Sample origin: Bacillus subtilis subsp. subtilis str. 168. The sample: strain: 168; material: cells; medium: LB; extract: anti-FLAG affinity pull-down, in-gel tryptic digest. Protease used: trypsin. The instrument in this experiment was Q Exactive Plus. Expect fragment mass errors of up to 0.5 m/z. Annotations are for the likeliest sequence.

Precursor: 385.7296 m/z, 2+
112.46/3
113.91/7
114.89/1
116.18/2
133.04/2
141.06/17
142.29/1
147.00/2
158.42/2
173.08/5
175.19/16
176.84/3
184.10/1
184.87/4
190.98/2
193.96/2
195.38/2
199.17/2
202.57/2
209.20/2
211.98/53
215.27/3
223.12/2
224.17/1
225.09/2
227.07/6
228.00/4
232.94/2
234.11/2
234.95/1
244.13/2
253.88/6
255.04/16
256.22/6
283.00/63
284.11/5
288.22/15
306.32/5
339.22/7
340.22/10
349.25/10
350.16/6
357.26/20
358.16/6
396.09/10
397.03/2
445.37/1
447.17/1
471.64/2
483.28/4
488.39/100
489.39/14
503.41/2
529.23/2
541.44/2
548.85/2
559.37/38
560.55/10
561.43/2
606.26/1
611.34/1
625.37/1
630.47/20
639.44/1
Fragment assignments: 141.06: b2, 175.19: y1, 211.98: b3, 283.00: b4, 288.22: y2, 357.26: y3-H2O, 396.09: b5, 397.03: b5+i, 483.28: b6, 488.39: y4, 489.39: y4+i, 559.37: y5, 560.55: y5+i, 630.47: y6
Suggested sequence: [Delta:H(2)C(2)]-GGAALSIR
Est. probability: 90%
Runners-up: none found
Mass error: +0.0 ppm
Explained intensity: 69%
Bond coverage: 6 of 7
From protein: Signal recognition particle protein (ffh, P37105)
Location: 257-264
Measured neutral mass: 769.445 Da
Residues the ladder does not order: G1-G2